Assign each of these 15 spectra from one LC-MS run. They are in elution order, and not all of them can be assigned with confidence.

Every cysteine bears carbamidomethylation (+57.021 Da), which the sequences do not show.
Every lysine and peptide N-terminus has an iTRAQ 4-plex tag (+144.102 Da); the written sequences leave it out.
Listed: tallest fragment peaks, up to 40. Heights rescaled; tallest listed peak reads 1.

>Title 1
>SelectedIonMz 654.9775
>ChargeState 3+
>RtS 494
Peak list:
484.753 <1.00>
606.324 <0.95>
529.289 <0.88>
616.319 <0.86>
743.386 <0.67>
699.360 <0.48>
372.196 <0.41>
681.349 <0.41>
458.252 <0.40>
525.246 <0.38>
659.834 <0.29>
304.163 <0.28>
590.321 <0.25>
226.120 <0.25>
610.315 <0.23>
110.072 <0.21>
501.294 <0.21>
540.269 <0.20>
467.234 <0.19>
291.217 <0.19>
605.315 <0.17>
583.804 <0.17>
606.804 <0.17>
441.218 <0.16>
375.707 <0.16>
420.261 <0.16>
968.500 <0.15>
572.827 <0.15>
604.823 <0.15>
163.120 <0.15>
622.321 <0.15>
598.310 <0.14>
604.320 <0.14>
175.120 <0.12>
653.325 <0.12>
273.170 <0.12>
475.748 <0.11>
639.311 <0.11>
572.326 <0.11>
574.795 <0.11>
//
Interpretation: GAAGGAST[Phospho]PTPQHGEEK
Est. probability: 50%
Competing matches: GAAGGASTPT[Phospho]PQHGEEK, 45%
Observed mass: 1961.911 Da
Assigned peaks (best match): Imm-H 110.072 | internal PQ 226.120 | b2 273.170 | y1 291.217 | y5^2 372.196 | y2 420.261 | b5 458.252 | y7-H2O^2 475.748 | y7^2 484.753 | a6 501.294 | b6 529.289 | y9-H2O^2 574.795 | y9^2 583.804 | b7-H2O 598.310 | y4 606.324 | b7 616.319 | precursor-H3PO4^3 622.321 | b8-H3PO4 699.360 | y5 743.386 | y7 968.500

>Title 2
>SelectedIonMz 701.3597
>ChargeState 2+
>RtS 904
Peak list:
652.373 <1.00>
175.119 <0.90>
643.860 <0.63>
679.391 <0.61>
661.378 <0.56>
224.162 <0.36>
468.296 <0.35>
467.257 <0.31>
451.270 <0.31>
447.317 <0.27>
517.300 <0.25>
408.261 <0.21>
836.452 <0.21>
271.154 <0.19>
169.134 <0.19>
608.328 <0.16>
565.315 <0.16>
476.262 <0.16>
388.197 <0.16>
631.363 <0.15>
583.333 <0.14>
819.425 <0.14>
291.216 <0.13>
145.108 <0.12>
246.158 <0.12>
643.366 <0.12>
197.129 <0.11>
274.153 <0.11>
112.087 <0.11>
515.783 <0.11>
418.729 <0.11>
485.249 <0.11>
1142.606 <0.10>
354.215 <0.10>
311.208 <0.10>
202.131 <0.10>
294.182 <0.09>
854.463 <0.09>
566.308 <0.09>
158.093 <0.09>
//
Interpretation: GS[Phospho]PTRPNPPVR
Est. probability: 95%
Formula: C54[13C]3H97N19[15N]O19P
Error: +0.1 ppm
Observed mass: 1400.705 Da
Assigned peaks: Imm-R-NH3 112.087 | cleaved tag 145.108 | y1-NH3 158.093 | internal PV-CO 169.134 | y1 175.119 | internal PV 197.129 | b1 202.131 | b2-H3PO4 271.154 | internal PPV 294.182 | y3-NH3 354.215 | b7-H3PO4^2 418.729 | y4-NH3 451.270 | b8-H3PO4^2 467.257 | y4 468.296 | b9-H3PO4^2 515.783 | y9^2 517.300 | y5-NH3 565.315 | internal PTRPN 566.308 | precursor-H3PO4^2 652.373 | y6 679.391 | b7-H3PO4 836.452

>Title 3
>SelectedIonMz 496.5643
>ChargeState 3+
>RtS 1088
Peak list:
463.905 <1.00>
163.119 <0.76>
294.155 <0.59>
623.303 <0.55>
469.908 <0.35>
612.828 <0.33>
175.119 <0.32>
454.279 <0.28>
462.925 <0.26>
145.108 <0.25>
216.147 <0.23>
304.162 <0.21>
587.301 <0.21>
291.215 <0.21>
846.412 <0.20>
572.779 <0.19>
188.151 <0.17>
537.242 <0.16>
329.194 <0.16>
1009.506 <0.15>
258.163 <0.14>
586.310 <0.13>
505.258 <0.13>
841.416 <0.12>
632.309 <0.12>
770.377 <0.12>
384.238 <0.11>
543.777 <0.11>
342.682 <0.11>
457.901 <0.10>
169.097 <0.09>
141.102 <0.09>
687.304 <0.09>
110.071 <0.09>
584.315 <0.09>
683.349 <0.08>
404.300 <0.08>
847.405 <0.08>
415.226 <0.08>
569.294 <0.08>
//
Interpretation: SPGIIS[Phospho]QAS[Phospho]APR
Est. probability: 50%
Competing matches: S[Phospho]PGIIS[Phospho]QASAPR, 5%
Observed mass: 1486.671 Da
Assigned peaks (best match): cleaved tag 145.108 | y1 175.119 | b2 329.194 | precursor-H3PO4^3 463.905

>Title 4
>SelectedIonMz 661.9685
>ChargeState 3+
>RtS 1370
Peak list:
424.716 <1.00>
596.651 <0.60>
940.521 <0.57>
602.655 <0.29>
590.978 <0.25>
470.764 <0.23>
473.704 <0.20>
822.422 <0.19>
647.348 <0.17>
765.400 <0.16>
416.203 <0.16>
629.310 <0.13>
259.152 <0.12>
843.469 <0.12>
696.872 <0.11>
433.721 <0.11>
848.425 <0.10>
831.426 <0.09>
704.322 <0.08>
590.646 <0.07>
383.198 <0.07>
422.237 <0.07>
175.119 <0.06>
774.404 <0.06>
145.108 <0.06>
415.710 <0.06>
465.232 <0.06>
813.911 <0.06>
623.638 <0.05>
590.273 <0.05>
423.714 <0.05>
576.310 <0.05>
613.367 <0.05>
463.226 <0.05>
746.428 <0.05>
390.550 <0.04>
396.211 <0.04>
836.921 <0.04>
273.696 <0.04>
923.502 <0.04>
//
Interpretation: NHS[Phospho]GSRT[Phospho]PPVALNSSR
Est. probability: 70%
Competing matches: NHSGS[Phospho]RT[Phospho]PPVALNSSR, 25%
Observed mass: 1982.884 Da
Assigned peaks (best match): cleaved tag 145.108 | y1 175.119 | b1 259.152 | b6-H3PO4^2 383.198 | b2 396.211 | y8^2 422.237 | y4 463.226 | b3-H3PO4 465.232 | y9^2 470.764 | b7-H3PO4^2 473.704 | y5 576.310 | precursor-H3PO4^3 629.310 | y6 647.348 | y8 843.469 | y9-NH3 923.502 | y9 940.521

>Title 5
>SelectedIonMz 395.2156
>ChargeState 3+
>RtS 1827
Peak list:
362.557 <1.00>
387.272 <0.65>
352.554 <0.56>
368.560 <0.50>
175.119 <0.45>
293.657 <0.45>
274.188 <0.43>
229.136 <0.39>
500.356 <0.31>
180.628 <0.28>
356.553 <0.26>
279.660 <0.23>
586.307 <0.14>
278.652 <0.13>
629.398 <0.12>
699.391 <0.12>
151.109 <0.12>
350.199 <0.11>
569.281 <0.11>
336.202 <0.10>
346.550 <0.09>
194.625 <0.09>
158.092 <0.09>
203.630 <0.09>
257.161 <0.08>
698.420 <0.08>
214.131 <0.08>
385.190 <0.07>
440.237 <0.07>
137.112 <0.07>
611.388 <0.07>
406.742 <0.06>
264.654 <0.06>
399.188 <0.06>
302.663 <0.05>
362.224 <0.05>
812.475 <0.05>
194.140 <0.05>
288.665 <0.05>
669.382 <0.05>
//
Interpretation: RSS[Phospho]ELLVR
Est. probability: 90%
Competing matches: RS[Phospho]SELLVR, 5%
Formula: C44[13C]3H87N15[15N]O17P
Error: +0.5 ppm
Observed mass: 1182.625 Da
Assigned peaks (best match): b1^2 151.109 | y1-NH3 158.092 | y1 175.119 | y3^2 194.140 | b2^2 194.625 | b3-H3PO4^2 229.136 | y2-NH3 257.161 | y2 274.188 | b4-H3PO4^2 293.657 | b5-H3PO4^2 350.199 | precursor-H3PO4^3 362.557 | y3 387.272 | b5^2 399.188 | b6-H3PO4^2 406.742 | y4 500.356 | b4-H3PO4 586.307 | y5-H2O 611.388 | y5 629.398 | y6-H3PO4 698.420 | b5-H3PO4 699.391 | b6-H3PO4 812.475

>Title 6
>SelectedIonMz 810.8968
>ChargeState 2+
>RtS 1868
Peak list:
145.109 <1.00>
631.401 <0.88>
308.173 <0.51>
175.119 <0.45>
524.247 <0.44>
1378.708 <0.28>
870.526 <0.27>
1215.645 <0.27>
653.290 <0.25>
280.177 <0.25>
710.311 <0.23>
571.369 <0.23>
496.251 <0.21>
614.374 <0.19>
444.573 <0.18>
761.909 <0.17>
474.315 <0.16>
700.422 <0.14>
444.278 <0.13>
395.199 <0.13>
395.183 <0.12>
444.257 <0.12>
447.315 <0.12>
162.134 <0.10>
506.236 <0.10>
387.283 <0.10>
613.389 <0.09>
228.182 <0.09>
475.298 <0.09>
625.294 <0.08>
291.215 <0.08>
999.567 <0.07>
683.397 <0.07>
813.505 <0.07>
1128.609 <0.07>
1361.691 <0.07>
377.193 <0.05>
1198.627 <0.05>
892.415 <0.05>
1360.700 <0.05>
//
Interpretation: YSEEGLS[Phospho]PSKR
Est. probability: 99%
Formula: C61[13C]6H110N17[15N]2O25P
Error: -0.6 ppm
Observed mass: 1619.779 Da
Assigned peaks: cleaved tag 145.109 | y1 175.119 | a1 280.177 | b1 308.173 | b2-H2O 377.193 | y2 447.315 | a3 496.251 | b3-H2O 506.236 | b3 524.247 | y4-H2O 613.389 | y4-NH3 614.374 | a4 625.294 | y4 631.401 | b4 653.290 | y5-H3PO4 700.422 | b5 710.311 | precursor-H3PO4^2 761.909 | y6-H3PO4 813.505 | y7-H3PO4 870.526 | b7-H3PO4 892.415 | y8-H3PO4 999.567 | y9-H3PO4 1128.609 | y10-H3PO4 1215.645

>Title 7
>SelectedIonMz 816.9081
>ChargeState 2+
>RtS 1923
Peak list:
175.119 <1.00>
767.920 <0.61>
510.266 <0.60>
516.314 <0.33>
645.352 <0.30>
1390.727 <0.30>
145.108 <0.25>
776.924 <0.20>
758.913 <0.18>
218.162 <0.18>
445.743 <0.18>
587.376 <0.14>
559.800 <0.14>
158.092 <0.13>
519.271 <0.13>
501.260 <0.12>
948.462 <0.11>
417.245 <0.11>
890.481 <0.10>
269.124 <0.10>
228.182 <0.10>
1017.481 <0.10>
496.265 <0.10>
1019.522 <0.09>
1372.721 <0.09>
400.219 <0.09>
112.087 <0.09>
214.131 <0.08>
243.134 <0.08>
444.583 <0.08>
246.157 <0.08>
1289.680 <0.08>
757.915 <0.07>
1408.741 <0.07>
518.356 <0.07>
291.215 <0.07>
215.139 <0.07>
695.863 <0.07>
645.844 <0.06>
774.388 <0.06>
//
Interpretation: TKS[Phospho]SSEEVLER
Est. probability: 90%
Competing matches: TKSSS[Phospho]EEVLER, 5%
Formula: C59[13C]6H114N17[15N]2O27P
Error: +0.3 ppm
Observed mass: 1631.802 Da
Assigned peaks (best match): Imm-R-NH3 112.087 | cleaved tag 145.108 | y1-NH3 158.092 | y1 175.119 | internal LE-CO 215.139 | a1 218.162 | internal LE 243.134 | b1 246.157 | y3-NH3 400.219 | y3 417.245 | b6-H3PO4^2 445.743 | b7-H3PO4^2 510.266 | y4 516.314 | b2 518.356 | b8-H3PO4^2 559.800 | b3-H3PO4 587.376 | y5 645.352 | precursor-H3PO4^2 767.920 | b6-H3PO4 890.481 | y8 948.462 | y9-H3PO4 1017.481 | b7-H3PO4 1019.522 | y10-H3PO4 1289.680

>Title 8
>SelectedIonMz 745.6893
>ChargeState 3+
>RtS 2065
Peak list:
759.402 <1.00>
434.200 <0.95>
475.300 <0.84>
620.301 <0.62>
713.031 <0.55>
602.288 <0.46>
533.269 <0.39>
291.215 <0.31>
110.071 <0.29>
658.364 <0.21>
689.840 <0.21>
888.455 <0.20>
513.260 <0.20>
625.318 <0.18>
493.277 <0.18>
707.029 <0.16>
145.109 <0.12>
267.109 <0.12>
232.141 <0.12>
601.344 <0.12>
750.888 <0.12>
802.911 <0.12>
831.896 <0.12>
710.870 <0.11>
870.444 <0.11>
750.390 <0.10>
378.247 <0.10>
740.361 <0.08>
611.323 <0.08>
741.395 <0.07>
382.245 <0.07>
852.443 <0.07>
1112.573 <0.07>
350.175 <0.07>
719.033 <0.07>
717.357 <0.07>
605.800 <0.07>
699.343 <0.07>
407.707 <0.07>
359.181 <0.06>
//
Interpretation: SSDVSPPLGQHETGGS[Phospho]PSK
Est. probability: 99%
Formula: C85[13C]6H148N25[15N]2O36P
Error: +0.0 ppm
Observed mass: 2234.046 Da
Assigned peaks: Imm-H 110.071 | cleaved tag 145.109 | b1 232.141 | internal HE 267.109 | y1 291.215 | y2 378.247 | b3 434.200 | y3 475.300 | internal PPLGQ 493.277 | y9-H3PO4^2 513.260 | b4 533.269 | y5-H3PO4 601.344 | b5-H2O 602.288 | y11-H3PO4^2 605.800 | b5 620.301 | b11^2 625.318 | y6-H3PO4 658.364 | b12^2 689.840 | y13-H3PO4^2 710.870 | precursor-H3PO4^3 713.031 | b6 717.357 | b13^2 740.361 | y15-H3PO4^2 802.911 | b16-H3PO4^2 831.896 | y16-H3PO4^2 852.443 | y8-H3PO4 888.455 | b10 1112.573

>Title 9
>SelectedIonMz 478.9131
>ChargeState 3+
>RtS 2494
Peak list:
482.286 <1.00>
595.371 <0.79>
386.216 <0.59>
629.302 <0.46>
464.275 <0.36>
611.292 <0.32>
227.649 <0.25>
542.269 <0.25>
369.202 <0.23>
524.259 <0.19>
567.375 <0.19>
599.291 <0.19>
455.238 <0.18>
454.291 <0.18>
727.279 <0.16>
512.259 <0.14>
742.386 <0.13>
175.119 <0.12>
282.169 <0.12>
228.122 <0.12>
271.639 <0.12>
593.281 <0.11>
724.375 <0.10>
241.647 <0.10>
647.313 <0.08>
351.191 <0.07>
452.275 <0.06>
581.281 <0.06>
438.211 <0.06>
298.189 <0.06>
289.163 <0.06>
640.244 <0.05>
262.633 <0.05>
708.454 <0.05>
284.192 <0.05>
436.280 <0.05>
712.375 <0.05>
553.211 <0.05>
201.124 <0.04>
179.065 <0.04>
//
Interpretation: HSLLLSSS[Phospho]PNR
Est. probability: 98%
Formula: C55[13C]3H100N18[15N]O21P
Error: +1.7 ppm
Observed mass: 1433.717 Da
Assigned peaks: y1 175.119 | internal SL 201.124 | y4-H3PO4^2 228.122 | b3^2 241.647 | y5-H3PO4^2 271.639 | b1 282.169 | y2 289.163 | b4^2 298.189 | b2-H2O 351.191 | b2 369.202 | y3 386.216 | a3 454.291 | y4-H3PO4 455.238 | b3-H2O 464.275 | b3 482.286 | y5-H3PO4 542.269 | y4 553.211 | a4 567.375 | b4 595.371 | y6-H3PO4 629.302 | y5 640.244 | b5 708.454 | y6 727.279 | y7-H3PO4 742.386

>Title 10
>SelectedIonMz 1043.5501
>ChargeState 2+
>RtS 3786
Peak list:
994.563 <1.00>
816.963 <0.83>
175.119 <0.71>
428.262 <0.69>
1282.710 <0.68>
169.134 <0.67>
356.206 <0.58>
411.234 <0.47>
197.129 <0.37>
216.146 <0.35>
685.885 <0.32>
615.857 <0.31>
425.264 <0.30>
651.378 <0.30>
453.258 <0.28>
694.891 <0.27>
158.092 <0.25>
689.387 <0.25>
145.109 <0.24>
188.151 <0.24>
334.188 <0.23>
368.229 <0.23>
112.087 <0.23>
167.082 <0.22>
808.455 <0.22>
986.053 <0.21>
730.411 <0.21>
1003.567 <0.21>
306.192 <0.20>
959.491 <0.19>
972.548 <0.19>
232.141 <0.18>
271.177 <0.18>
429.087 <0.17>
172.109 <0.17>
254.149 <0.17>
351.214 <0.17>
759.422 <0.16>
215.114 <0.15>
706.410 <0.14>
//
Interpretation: AAS[Phospho]PPRPLLSNASATPVGR
Est. probability: 99%
Formula: C84[13C]3H149N27[15N]O29P
Error: +0.1 ppm
Observed mass: 2085.086 Da
Assigned peaks: Imm-R-NH3 112.087 | cleaved tag 145.109 | y1-NH3 158.092 | internal PV-CO 169.134 | y1 175.119 | a1 188.151 | internal PV 197.129 | y2-NH3 215.114 | b1 216.146 | y2 232.141 | internal PVG 254.149 | internal PPR 351.214 | b3-H3PO4 356.206 | y4-NH3 411.234 | y4 428.262 | b4-H3PO4 453.258 | b11-H3PO4^2 615.857 | b12-H3PO4^2 651.378 | b13-H3PO4^2 694.891 | b6-H3PO4 706.410 | b14-H3PO4^2 730.411 | y16-NH3^2 808.455 | y16^2 816.963 | y10 959.491 | precursor-H3PO4^2 994.563 | y13 1282.710

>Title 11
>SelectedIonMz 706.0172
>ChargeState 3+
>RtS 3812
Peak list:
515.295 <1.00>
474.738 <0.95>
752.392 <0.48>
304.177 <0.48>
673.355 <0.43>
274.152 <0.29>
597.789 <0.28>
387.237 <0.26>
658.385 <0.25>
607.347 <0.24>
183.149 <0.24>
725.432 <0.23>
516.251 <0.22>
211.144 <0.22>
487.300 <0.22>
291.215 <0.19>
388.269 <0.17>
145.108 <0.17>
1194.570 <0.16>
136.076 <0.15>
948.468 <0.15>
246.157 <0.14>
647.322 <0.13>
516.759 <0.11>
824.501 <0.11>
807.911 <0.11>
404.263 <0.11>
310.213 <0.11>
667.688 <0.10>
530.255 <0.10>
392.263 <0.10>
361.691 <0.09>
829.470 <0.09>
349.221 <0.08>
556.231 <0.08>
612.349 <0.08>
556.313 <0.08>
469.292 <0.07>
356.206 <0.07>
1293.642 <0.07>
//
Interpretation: ELQPIVYT[Phospho]PEDCRK
Est. probability: 99%
Formula: C84[13C]6H147N22[15N]2O30PS
Error: -0.8 ppm
Observed mass: 2115.030 Da
Assigned peaks: Imm-Y 136.076 | cleaved tag 145.108 | internal PI-CO 183.149 | internal PI 211.144 | a1 246.157 | b1 274.152 | y1 291.215 | y3^2 304.177 | internal PIV 310.213 | y4^2 361.691 | b2 387.237 | y6^2 474.738 | a3 487.300 | b3 515.295 | y8-H3PO4^2 597.789 | y3 607.347 | b4 612.349 | y9-H3PO4^2 647.322 | precursor-H3PO4^3 673.355 | b5 725.432 | y11-H3PO4^2 752.392 | b6 824.501 | y6 948.468 | y8-H3PO4 1194.570 | y9-H3PO4 1293.642

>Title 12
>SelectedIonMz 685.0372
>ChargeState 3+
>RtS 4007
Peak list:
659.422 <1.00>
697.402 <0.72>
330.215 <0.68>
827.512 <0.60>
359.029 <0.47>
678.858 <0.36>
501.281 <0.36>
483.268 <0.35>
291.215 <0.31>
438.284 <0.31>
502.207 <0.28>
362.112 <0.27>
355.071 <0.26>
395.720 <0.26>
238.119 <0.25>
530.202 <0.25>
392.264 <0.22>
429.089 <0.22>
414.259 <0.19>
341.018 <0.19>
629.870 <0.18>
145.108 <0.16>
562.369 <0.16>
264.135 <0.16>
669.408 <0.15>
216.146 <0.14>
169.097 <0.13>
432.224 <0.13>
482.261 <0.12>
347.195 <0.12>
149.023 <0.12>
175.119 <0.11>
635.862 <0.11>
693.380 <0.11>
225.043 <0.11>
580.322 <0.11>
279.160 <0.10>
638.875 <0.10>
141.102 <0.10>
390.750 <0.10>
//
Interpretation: APSTPVPPS[Phospho]PAPAPGLTK
Est. probability: 90%
Formula: C85[13C]6H150N21[15N]2O28P
Error: -0.1 ppm
Observed mass: 2052.090 Da
Assigned peaks: internal PA-CO 141.102 | cleaved tag 145.108 | internal PA 169.097 | b1 216.146 | y1 291.215 | y5^2 330.215 | internal PPS[Phospho] 362.112 | y2 392.264 | y7^2 414.259 | internal PSTPV 482.261 | b4-H2O 483.268 | b4 501.281 | internal PPS[Phospho]PA 530.202 | y4 562.369 | b5-H2O 580.322 | y12-H3PO4^2 629.870 | y5 659.422 | a6 669.408 | y12^2 678.858 | b6 697.402 | y7 827.512

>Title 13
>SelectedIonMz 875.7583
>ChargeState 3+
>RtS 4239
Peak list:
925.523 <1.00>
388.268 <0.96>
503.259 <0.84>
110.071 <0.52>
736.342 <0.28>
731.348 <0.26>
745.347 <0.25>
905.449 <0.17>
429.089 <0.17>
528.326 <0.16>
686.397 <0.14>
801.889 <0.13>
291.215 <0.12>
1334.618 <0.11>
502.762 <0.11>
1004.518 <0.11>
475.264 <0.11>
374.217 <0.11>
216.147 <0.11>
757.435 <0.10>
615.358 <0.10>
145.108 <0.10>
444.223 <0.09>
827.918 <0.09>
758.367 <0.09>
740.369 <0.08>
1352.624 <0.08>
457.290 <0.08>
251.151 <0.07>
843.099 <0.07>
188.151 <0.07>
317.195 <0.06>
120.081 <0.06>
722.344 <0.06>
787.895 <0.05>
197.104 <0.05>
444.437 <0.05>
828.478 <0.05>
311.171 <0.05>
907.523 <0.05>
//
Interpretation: ATGEPGTFVCTSHLPAAASAS[Phospho]PK
Est. probability: 98%
Formula: C105[13C]6H178N29[15N]2O38PS
Error: -0.7 ppm
Observed mass: 2624.253 Da
Assigned peaks: Imm-H 110.071 | Imm-F 120.081 | cleaved tag 145.108 | a1 188.151 | b1 216.147 | internal HL 251.151 | y1 291.215 | internal PAAA 311.171 | b2 317.195 | b3 374.217 | y2 388.268 | y3-H3PO4 457.290 | a4 475.264 | b4 503.259 | y4-H3PO4 528.326 | y5-H3PO4 615.358 | y6-H3PO4 686.397 | b13-H2O^2 736.342 | b7-H2O 740.369 | b13^2 745.347 | y7-H3PO4 757.435 | b14^2 801.889 | y8-H3PO4 828.478 | precursor-H3PO4^3 843.099 | b8 905.449 | y9-H3PO4 925.523 | b9 1004.518 | b12-H2O 1334.618 | b12 1352.624

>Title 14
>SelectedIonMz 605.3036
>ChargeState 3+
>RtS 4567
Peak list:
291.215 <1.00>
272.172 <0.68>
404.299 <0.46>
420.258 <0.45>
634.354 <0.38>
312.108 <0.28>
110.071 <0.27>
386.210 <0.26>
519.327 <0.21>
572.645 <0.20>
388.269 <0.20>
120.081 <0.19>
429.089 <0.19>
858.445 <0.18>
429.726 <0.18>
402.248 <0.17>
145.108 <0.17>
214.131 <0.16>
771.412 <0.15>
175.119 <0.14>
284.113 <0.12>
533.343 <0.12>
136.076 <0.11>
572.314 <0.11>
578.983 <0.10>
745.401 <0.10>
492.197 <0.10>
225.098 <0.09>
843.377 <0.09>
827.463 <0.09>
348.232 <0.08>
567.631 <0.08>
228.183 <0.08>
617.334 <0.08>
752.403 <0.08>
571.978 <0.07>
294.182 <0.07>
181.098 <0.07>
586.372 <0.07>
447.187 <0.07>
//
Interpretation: S[Phospho]PTLYGISHDDLK
Est. probability: 99%
Formula: C72[13C]6H125N18[15N]2O27P
Error: -0.7 ppm
Observed mass: 1812.889 Da
Assigned peaks: Imm-H 110.071 | Imm-Y 136.076 | cleaved tag 145.108 | internal SH 225.098 | a1 284.113 | y1 291.215 | b1 312.108 | y5^2 386.210 | y2 404.299 | y6^2 429.726 | b3-H2O 492.197 | y3 519.327 | precursor-H3PO4^3 572.645 | y4 634.354 | b6-H3PO4 745.401 | y5 771.412 | b6 843.377 | y6 858.445

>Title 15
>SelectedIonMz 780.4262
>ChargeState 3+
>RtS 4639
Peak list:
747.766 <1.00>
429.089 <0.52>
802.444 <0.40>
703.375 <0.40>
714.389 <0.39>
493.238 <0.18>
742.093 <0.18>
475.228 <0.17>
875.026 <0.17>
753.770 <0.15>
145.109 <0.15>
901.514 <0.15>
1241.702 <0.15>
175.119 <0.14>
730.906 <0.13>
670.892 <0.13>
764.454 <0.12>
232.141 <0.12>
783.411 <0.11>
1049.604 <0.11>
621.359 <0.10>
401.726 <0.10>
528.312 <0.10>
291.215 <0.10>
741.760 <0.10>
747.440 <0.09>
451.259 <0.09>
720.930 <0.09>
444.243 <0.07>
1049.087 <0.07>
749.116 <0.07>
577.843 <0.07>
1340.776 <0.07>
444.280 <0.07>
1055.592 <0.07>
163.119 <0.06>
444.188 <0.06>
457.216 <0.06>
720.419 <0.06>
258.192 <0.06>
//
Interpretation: SSSSPLVVVSVKS[Phospho]PNQSLR
Est. probability: 99%
Formula: C92[13C]6H172N27[15N]2O34P
Error: +2.8 ppm
Observed mass: 2338.257 Da
Assigned peaks: cleaved tag 145.109 | y1 175.119 | b1 232.141 | b4-H2O 475.228 | b4 493.238 | y8-H3PO4^2 528.312 | y9-H3PO4^2 577.843 | y10-H3PO4^2 621.359 | y11-H3PO4^2 670.892 | b6 703.375 | y6 714.389 | b12-H2O^2 720.930 | precursor-H3PO4^3 747.766 | b13-H3PO4^2 764.454 | y7-H3PO4 783.411 | b7 802.444 | y15-H3PO4^2 875.026 | b8 901.514 | y10-H3PO4 1241.702 | y11-H3PO4 1340.776

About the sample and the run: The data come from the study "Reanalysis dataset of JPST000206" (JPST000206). Organism of origin: Homo sapiens. IMAC phosphopeptide enrichment, iTRAQ labelling (metastatic 116/117, parent 114/115), SCX fractionation, reversed-phase LC-MS/MS on LTQ Orbitrap Velos with HCD or CID fragmentation. Sample conditions: strain: HCT116; material: cells; extract: IMAC phosphopeptide enrichment; itraq mix: metastatic clone (116, 117) and non-metastatic parent clone (114, 115). Digestion enzyme: trypsin. MS instrument: LTQ Orbitrap Velos.